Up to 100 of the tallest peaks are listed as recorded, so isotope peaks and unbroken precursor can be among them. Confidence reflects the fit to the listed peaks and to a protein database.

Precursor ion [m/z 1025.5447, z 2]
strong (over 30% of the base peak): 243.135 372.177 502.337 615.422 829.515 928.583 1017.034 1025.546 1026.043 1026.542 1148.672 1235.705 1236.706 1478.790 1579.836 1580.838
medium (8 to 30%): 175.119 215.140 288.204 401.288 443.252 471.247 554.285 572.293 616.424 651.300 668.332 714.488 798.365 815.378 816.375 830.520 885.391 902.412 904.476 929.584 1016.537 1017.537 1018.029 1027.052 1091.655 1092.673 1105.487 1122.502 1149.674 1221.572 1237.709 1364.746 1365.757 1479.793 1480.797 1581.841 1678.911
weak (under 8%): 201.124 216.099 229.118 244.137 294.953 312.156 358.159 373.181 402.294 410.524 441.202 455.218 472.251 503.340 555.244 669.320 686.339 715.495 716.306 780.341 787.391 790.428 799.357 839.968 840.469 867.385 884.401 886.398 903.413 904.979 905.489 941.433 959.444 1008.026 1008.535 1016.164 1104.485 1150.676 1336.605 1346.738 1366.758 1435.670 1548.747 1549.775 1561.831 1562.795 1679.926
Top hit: LEEVTNESGYVDVLTLLR - 99%
Mods: none; Elemental formula: C90H148N22O32; Error: +5.8 ppm; Explained intensity: 94%; Bonds covered: 16 of 17; Protein's organism: Homo sapiens; Precursor neutral mass: 2049.075 Da
Marked peaks:
1235.705  y11
1025.546  p^2
1026.043  p^2+i
1148.672  y10
1579.836  y14
1026.542  p^2+2i
1236.706  y11+i
829.515  y7
372.177  b3
928.583  y8
1580.838  y14+i
1478.790  y13
1017.034  p-NH3^2
615.422  y5
502.337  y4
243.135  b2
815.378  b7
471.247  b4
1364.746  y12
1017.537  p-NH3^2+i
1149.674  y10+i
1091.655  y9
1479.793  y13+i
830.520  y7+i
1581.841  y14+2i
401.288  y3
288.204  y2
175.119  y1
929.584  y8+i
1365.757  y12+i
443.252  a4
1016.537  p-H2O^2
714.488  y6
1237.709  y11+2i
572.293  b5
798.365  b7-NH3
816.375  b7+i
902.412  b8
904.476  y16^2
885.391  b8-NH3
616.424  y5+i
554.285  b5-H2O
1122.502  b10
1480.797  y13+2i
215.140  a2
1678.911  y15
668.332  b6-H2O
1027.052  p^2+3i
1221.572  b11
686.339  b6
1150.676  y10+2i
373.181  b3+i
904.979  y16^2+i
1548.747  b14
790.428  y14^2
503.340  y4+i
1435.670  b13
1366.758  y12+2i
201.124  VT internal
715.495  y6+i
472.251  b4+i
358.159  EEV internal
1104.485  b10-H2O
1679.926  y15+i
839.968  y15^2
884.401  b8-H2O
840.469  y15^2+i
787.391  a7
886.398  b8-NH3+i
1346.738  y12-H2O
903.413  b8+i
1561.831  y14-H2O
1336.605  b12
959.444  b9
216.099  TN internal
941.433  b9-H2O
1562.795  y14-NH3
229.118  EV internal
244.137  b2+i
402.294  y3+i
669.320  b6-NH3

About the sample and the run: The sample under study is from Homo sapiens. The proteins were cleaved with trypsin. Fragmentation used: HCD.